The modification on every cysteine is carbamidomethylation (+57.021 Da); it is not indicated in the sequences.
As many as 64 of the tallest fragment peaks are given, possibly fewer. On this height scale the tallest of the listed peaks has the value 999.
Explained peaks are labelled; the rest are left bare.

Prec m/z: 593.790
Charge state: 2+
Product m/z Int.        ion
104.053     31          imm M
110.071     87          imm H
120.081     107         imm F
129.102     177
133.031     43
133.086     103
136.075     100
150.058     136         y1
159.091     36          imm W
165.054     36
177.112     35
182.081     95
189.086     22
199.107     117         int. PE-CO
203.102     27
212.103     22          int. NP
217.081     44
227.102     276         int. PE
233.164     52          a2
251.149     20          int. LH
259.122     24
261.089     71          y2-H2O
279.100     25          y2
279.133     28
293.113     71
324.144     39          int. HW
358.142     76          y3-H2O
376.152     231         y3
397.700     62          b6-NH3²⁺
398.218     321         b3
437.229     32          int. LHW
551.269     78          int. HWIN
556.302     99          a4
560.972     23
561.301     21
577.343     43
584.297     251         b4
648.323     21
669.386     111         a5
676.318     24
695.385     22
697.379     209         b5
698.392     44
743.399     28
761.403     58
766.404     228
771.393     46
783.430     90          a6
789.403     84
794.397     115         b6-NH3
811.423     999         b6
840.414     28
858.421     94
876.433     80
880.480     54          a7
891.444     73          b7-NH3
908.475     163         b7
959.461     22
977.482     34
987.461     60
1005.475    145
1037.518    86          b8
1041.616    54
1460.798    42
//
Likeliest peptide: FLHWINPEM 0.99
Mods: none | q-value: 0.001 | From protein: Protein SPATA31F3 (SPATA31F3, A6NFA0) | Protein positions: 262-270

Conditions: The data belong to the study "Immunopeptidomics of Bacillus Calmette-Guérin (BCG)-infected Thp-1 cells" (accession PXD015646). PMA-differentiated THP-1 cells infected with BCG-GFP; lysis, immunoprecipitation with W6/32 (HLA class I), acid elution, RP-HPLC cleanup into two pooled fractions (odd/even); nanoLC-MS/MS on Orbitrap Fusion Lumos, HCD, searched with no enzyme specificity. Recorded for this sample: organism: Homo sapiens infected with Mycobacterium bovis BCG; strain: THP-1; material: macrophage-like cells (PMA-differentiated); treatment: infection with BCG-GFP; extract: HLA class I-bound peptides (W6/32 immunoprecipitation); fraction: pooled even HPLC fractions. Keep in mind that nobody digested this sample with a protease before measuring it. Spectrometer: Orbitrap Fusion Lumos.